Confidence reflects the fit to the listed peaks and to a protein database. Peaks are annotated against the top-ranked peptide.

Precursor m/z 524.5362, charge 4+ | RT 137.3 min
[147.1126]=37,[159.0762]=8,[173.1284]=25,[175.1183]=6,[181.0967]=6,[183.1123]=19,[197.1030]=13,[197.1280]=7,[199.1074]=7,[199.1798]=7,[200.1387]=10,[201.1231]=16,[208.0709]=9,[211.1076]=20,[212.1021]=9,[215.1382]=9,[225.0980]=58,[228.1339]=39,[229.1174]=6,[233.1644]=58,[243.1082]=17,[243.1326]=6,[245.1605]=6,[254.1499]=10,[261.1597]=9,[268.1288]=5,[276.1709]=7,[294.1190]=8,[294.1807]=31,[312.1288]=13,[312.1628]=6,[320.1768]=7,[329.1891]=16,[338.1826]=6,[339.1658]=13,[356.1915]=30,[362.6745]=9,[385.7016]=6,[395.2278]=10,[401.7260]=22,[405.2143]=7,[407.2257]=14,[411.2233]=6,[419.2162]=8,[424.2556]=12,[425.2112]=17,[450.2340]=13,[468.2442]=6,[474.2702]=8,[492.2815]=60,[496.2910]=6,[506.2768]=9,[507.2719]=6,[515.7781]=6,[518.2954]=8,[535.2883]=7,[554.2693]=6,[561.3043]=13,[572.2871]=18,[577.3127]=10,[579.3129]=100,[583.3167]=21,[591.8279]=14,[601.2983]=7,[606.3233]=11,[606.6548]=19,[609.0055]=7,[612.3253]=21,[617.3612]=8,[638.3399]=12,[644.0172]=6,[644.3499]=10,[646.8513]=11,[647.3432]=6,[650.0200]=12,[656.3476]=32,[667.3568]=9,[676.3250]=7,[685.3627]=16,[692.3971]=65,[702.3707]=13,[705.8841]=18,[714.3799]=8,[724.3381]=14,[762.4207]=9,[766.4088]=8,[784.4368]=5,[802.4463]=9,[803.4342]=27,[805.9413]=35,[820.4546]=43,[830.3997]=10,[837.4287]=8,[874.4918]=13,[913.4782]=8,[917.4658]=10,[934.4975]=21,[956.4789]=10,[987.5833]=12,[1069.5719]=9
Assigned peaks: none
Peptide call: unidentified
Precursor neutral mass: 2094.116 Da

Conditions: Species in the dataset: Homo sapiens and Mus musculus. Enzymatic digestion was performed using trypsin. Instrument: Q Exactive.